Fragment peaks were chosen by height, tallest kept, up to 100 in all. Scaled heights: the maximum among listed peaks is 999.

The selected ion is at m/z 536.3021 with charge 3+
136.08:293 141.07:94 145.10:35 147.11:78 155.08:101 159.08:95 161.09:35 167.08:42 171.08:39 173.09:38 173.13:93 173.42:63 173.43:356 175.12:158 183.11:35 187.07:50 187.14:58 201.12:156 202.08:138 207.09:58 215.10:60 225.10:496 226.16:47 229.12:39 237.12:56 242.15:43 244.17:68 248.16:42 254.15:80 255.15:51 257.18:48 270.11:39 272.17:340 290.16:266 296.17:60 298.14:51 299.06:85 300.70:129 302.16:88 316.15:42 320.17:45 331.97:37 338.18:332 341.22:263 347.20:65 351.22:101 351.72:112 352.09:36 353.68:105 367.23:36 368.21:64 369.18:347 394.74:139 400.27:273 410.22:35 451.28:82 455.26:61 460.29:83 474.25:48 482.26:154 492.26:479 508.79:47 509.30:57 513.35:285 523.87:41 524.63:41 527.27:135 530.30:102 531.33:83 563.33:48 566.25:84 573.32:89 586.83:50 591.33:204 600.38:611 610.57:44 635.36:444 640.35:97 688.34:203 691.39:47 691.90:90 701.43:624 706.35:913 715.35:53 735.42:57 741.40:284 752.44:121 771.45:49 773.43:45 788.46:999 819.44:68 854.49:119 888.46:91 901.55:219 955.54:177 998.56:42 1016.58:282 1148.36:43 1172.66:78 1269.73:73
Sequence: HSLPGVDLSTSLKPR [99%]
Theoretical neutral mass: 1605.8839 Da
Protein: Ryanodine receptor 3 isoform X1 (LOC106571102, A0ABM3CY86)
Location: 1653-1667
Taxon: Salmo salar
Measured neutral mass: 1605.884 Da
Residues the ladder does not order: none
Interpreted peaks: 788.46 y7, 706.35 b7, 701.43 y6, 600.38 y5, 225.10 b2, 492.26 b5, 635.36 y12++, 369.18 internal PGVD, 272.17 y2, 338.18 b3, 513.35 y4, 1016.58 y9, 400.27 y3, 901.55 y8, 591.33 b6, 688.34 b7-H2O, 175.12 y1, 201.12 internal SL, 482.26 internal PGVDL, 394.74 y7++, 300.70 y5++, 353.68 b7++, 530.30 p-H2O+++, 155.08 internal PG, 351.22 y6++, 173.13 internal SL-CO, 888.46 b9-H2O, 691.90 y13++, 573.32 b6-H2O, 451.28 y8++, 254.15 internal PGV, 1172.66 y11, 1269.73 y12, 819.44 b8, 296.17 b6++, 215.10 internal VD, 207.09 b2-H2O, 735.42 y14++, 255.15 y2-NH3, 298.14 internal DLS-H2O, 586.83 y11++, 563.33 a6, 257.18 y4++, 474.25 b5-H2O, 508.79 y9++, 226.16 internal KP, 320.17 b3-H2O, 998.56 y9-H2O, 316.15 internal DLS, 229.12 internal DL, 367.23 internal LPGV, 410.22 b8++, 183.11 internal SL-H2O

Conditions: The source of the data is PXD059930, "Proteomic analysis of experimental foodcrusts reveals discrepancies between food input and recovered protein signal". The enzyme used for digestion was trypsin. Setup: Orbitrap Fusion, HCD.